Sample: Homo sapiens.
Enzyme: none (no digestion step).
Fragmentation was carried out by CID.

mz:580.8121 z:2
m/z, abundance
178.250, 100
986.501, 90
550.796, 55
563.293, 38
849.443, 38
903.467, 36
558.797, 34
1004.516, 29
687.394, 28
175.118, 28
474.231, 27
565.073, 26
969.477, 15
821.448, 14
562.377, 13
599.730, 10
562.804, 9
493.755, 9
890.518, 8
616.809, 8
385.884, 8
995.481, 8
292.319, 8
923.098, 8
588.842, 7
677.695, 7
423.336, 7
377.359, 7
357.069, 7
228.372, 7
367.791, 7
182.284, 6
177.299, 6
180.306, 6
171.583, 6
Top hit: RTSEIYVHR
How sure: 99%
Competing matches: n/a
Mods: none
Molecular formula: C50H81N17O15
Precursor mass error: -0.1 ppm
Bond coverage: 5 of 8
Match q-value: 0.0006
Protein match: ATP-dependent RNA helicase DDX24 (DDX24, Q9GZR7)
Position in protein: 666-674
Species: Homo sapiens
Peak labels:
175.118 y1
687.394 y5
903.467 y7
1004.516 y8
474.231 b4
849.443 b7
986.501 b8
493.755 b8^2+
969.477 b8-NH3
821.448 a7